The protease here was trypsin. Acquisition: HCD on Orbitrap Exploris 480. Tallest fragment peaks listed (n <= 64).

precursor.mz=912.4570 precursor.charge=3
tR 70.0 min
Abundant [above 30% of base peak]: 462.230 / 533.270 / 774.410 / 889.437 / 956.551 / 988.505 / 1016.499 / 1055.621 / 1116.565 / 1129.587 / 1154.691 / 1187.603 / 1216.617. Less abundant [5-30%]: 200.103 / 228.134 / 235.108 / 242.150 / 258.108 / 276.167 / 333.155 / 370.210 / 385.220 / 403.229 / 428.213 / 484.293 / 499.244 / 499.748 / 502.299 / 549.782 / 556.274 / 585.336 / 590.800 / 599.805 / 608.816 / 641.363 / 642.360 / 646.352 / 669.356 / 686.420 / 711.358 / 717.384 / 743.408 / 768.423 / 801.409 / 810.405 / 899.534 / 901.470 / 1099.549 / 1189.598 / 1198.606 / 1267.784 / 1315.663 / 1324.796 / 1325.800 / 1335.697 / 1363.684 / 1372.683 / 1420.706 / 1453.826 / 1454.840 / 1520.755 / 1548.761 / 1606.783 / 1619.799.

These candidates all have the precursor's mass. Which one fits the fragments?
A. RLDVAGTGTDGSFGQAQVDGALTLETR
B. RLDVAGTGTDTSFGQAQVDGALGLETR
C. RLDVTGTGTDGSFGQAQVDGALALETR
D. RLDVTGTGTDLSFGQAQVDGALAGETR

RLDVTGTGTDLSFGQAQVDGALAGETR, option D. Matching the b and y ions to the spectrum gives 3 for A, 3 for B, 8 for C and 28 for D.

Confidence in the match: 0.99
Explained peaks: 276.167 is y2 +TR; 462.230 is y4 +GE; 533.270 is y5 +A; 646.352 is y6 +L; 717.384 is y7 +A; 774.410 is y8 +G; 889.437 is y9 +D; 988.505 is y10 +V; 1116.565 is y11 +Q; 1187.603 is y12 +A; 1315.663 is y13 +Q; 1372.683 is y14 +G; 1606.783 is y16 +SF; 385.220 is b3 +RLD; 484.293 is b4 +V; 585.336 is b5 +T; 642.360 is b6 +G; 743.408 is b7 +T; 901.470 is b9 +GT; 1016.499 is b10 +D; 1129.587 is b11 +L; 1216.617 is b12 +S; 608.816 is b12²⁺; 1363.684 is b13 +F; 1420.706 is b14 +G; 1548.761 is b15 +Q; 1619.799 is b16 +A; 810.405 is b16²⁺; 549.782 is y11-H2O²⁺; 499.748 is b10-H2O²⁺; 1198.606 is b12-H2O; 599.805 is b12-H2O²⁺; 1335.697 is a13; 200.103 is int. QA; 228.134 is int. QV; 235.108 is int. SF; 242.150 is int. GAL; 258.108 is int. AGE; 333.155 is int. FGQ